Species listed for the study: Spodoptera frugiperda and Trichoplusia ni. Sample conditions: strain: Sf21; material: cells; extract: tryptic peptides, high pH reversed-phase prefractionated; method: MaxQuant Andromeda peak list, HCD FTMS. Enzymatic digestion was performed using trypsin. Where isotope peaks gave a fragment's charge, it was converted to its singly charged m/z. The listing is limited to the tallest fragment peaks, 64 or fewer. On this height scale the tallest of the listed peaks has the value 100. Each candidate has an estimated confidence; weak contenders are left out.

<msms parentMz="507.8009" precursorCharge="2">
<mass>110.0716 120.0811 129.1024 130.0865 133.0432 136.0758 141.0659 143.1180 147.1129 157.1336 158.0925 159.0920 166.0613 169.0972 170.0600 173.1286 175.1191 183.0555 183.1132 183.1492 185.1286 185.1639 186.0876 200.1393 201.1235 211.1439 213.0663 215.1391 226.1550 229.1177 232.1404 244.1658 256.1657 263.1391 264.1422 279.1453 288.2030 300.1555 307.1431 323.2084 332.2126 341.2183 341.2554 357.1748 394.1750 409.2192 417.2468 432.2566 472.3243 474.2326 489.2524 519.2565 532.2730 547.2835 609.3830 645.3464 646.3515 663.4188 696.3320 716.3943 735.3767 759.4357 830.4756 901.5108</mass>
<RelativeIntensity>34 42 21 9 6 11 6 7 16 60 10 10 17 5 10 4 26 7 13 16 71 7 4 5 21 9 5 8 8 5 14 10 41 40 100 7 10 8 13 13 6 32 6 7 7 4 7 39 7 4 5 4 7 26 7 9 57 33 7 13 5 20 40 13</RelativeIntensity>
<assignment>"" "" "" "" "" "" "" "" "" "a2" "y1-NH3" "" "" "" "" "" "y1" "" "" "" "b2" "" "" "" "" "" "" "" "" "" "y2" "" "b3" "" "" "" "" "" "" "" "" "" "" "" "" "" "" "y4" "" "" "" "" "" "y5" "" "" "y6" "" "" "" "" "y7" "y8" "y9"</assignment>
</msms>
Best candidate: LAAIVDSLGR - very high, 99%
Precursor mass error: +0.3 ppm
Backbone bonds with an ion: 8 of 9